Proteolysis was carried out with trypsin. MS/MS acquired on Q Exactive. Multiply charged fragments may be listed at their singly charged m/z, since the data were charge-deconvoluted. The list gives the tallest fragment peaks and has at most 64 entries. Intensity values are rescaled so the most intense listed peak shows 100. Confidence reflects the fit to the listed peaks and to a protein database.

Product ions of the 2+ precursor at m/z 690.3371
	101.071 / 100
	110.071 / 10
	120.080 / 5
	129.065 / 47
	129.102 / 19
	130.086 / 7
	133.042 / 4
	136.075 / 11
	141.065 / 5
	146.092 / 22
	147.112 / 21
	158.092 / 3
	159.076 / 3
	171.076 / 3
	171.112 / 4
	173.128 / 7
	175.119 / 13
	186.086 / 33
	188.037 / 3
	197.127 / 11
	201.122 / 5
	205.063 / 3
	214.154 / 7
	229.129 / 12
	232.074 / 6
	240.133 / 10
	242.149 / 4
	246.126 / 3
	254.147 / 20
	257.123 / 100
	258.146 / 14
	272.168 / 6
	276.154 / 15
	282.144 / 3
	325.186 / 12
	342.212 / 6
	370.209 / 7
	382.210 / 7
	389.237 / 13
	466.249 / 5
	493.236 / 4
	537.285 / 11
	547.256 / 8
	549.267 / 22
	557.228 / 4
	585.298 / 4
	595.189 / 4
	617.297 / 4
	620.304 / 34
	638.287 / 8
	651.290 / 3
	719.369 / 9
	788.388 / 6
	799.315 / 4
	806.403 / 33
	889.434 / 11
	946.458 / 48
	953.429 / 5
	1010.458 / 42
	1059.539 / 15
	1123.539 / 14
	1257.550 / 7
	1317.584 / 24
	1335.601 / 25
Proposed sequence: AGQLGM(ox)SVAC(cam)IEK, probability 0.99
PTMs: oxidation on M6 and carbamidomethylation on C10
Elemental formula: C56H98N16O20S2
Calculated mass: 1378.6585 Da
Bond coverage: 11 of 12
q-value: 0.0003
Order not fixed by the main ion series: A1-G2
What each peak is:
mz,ion
101.071,a2
257.123,b3
946.458,y9-CH4SO
129.065,b2
1010.458,y9
620.304,y5
186.086,int GQ
806.403,y7
549.267,y4
147.112,y1
129.102,y1-H2O
1059.539,y10-CH4SO
276.154,y2
1123.539,y10
258.146,y2-H2O
389.237,y3
229.129,a3
889.434,y8-CH4SO
719.369,y6
214.154,int QL-CO
130.086,y1-NH3
370.209,b4
342.212,a4
788.388,y7-H2O
232.074,int AC(cam)
953.429,y8
242.149,int QL
617.297,y11-H2O 2+
133.042,Imm-C(cam)
171.112,int LG
205.063,int GM(ox)
158.092,int GQ-CO